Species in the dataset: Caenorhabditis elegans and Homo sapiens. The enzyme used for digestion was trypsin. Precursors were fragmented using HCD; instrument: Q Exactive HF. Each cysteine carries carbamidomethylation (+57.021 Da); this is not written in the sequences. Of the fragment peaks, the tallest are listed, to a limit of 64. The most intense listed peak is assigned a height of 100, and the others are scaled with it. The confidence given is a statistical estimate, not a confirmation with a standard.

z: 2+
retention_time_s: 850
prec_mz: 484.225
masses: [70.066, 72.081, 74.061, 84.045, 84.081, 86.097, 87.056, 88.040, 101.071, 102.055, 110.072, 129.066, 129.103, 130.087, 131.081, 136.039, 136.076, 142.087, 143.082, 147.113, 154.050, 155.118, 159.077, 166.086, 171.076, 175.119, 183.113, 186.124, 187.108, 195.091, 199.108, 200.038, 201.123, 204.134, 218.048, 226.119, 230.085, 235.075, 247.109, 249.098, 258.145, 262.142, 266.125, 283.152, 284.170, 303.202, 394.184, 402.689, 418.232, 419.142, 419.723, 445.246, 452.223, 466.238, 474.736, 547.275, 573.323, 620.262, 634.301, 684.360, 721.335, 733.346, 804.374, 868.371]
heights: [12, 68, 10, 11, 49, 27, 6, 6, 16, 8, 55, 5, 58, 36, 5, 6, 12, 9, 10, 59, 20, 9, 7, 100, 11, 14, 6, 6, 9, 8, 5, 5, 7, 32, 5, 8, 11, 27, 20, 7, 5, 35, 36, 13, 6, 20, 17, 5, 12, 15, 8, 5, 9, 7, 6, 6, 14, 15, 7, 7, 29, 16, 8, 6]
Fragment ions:
y1 147.113
y2 204.134
y3 303.202
y4 418.232
y5 547.275
y6 634.301
y7 721.335
y8 868.371
b2 247.109
y1-H2O 129.103
y1-NH3 130.087
y2-H2O 186.124
y2-NH3 187.108
y8-CH4SO 804.374
b2-CH4SO 183.113
p-CH4SO++ 452.223
internal SSED 419.142
imm(V) 72.081
imm(E-H2O) 84.045
imm(K-NH3) 84.081
imm(D) 88.040
imm(E) 102.055
Candidates, best first:
1) VM(ox)SSEDVGK (99%)
Molecular formula: C38H66N10O17S; Monoisotopic mass: 966.4328 Da; Intensity explained: 44%; Backbone bonds with an ion: 8 of 8; Source protein: Spectrin beta chain (unc-70, E0AHA7); Protein positions: 825-833; Measured neutral mass: 966.435 Da